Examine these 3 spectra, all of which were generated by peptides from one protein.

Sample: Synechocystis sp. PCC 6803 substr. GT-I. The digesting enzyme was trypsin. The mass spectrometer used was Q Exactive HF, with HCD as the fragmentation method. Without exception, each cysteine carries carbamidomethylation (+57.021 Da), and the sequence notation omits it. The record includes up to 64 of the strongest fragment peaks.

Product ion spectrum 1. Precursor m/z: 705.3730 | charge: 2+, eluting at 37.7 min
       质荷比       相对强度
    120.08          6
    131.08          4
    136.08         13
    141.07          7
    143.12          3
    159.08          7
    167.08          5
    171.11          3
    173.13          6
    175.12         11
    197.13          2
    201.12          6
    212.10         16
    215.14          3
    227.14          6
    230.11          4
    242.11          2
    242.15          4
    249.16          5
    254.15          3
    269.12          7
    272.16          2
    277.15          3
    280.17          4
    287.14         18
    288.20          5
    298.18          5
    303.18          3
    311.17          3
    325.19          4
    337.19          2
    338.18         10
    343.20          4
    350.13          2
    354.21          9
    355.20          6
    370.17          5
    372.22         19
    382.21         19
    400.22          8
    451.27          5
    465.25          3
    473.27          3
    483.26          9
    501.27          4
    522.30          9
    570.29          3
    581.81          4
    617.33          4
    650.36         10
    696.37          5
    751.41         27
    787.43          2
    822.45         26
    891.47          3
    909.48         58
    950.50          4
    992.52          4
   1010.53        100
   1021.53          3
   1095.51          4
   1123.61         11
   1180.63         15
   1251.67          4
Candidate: GTAGLTSATQALYR (confidence 99%)
Marked peaks: 131.08 = a2 | 136.08 = immonium Y | 141.07 = b2-18 | 143.12 = internal GL-28 | 159.08 = b2 | 171.11 = internal GL | 175.12 = y1 | 197.13 = internal LT-18 | 212.10 = b3-18 | 215.14 = internal LT | 230.11 = b3 | 242.15 = internal AGL | 249.16 = internal LY-28 | 254.15 = internal GLT-18 | 269.12 = b4-18 | 272.16 = internal GLT | 277.15 = internal LY | 287.14 = b4 | 338.18 = y2 | 343.20 = internal TAGL | 372.22 = a5 | 382.21 = b5-18 | 400.22 = b5 | 451.27 = y3 | 473.27 = a6 | 483.26 = b6-18 | 501.27 = b6 | 522.30 = y4 | 570.29 = b7-18 | 581.81 = y11-18^2 | 617.33 = y12-18^2 | 650.36 = y5 | 696.37 = p-18^2 | 751.41 = y6 | 822.45 = y7 | 891.47 = y8-18 | 909.48 = y8 | 992.52 = y9-18 | 1010.53 = y9 | 1123.61 = y10 | 1180.63 = y11 | 1251.67 = y12

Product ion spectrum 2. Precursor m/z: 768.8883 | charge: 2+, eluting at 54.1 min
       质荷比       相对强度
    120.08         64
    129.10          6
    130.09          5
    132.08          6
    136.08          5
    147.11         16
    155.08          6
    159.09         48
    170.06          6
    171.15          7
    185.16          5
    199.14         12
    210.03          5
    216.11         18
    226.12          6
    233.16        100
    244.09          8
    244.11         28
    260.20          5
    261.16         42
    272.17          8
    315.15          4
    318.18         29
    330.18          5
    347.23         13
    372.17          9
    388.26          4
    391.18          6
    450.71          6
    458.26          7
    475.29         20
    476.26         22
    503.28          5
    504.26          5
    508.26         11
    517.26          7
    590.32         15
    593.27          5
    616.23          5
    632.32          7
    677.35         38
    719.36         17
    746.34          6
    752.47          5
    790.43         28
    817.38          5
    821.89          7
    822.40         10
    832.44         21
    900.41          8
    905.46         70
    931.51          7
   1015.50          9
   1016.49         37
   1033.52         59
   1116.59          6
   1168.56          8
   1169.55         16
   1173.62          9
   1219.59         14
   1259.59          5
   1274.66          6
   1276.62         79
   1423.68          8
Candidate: LFGWQDLSDQSIK (confidence 99%)
Marked peaks: 120.08 = immonium F | 129.10 = y1-18 | 130.09 = y1-17 | 147.11 = y1 | 159.09 = immonium W | 216.11 = internal GW-28 | 233.16 = a2 | 244.09 = internal QD | 244.11 = internal GW | 260.20 = y2 | 261.16 = b2 | 315.15 = internal WQ | 318.18 = b3 | 347.23 = y3 | 372.17 = internal GWQ | 391.18 = internal FGW | 458.26 = y4-17 | 475.29 = y4 | 476.26 = a4 | 504.26 = b4 | 508.26 = y9-18^2 | 517.26 = y9^2 | 590.32 = y5 | 632.32 = b5 | 677.35 = y6 | 790.43 = y7 | 905.46 = y8 | 1015.50 = y9-18 | 1016.49 = y9-17 | 1033.52 = y9 | 1219.59 = y10 | 1276.62 = y11 | 1423.68 = y12

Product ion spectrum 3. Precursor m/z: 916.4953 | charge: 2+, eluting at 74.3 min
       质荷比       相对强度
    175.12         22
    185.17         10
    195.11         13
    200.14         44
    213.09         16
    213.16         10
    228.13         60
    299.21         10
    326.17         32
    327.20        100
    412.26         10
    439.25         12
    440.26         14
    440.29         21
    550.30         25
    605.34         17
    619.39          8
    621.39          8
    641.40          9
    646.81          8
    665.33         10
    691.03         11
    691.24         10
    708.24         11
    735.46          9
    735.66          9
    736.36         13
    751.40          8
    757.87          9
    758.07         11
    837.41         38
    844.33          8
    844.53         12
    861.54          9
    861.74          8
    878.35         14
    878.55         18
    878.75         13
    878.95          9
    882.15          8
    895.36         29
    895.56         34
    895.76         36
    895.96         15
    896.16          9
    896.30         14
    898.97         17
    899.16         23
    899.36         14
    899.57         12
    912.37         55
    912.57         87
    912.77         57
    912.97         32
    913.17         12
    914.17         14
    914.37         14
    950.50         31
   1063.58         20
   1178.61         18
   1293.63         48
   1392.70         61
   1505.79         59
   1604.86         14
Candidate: NLVIVDDLLTADFLDR (confidence 99%)
Marked peaks: 175.12 = y1 | 185.17 = internal LV-28 | 200.14 = a2 | 213.16 = internal LV | 228.13 = b2 | 299.21 = a3 | 327.20 = b3 | 440.29 = b4 | 550.30 = y4 | 665.33 = y5 | 736.36 = y6 | 751.40 = b7-18 | 837.41 = y7 | 950.50 = y8 | 1063.58 = y9 | 1178.61 = y10 | 1293.63 = y11 | 1392.70 = y12 | 1505.79 = y13 | 1604.86 = y14

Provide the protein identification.
beta-N-acetylhexosaminidase (bgl, P74340).

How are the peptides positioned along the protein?
NLVIVDDLLTADFLDR (392-407), GTAGLTSATQALYR (453-466), LFGWQDLSDQSIK (520-532).

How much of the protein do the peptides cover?
The peptides cover 43 of the 538 residues, i.e. 8%.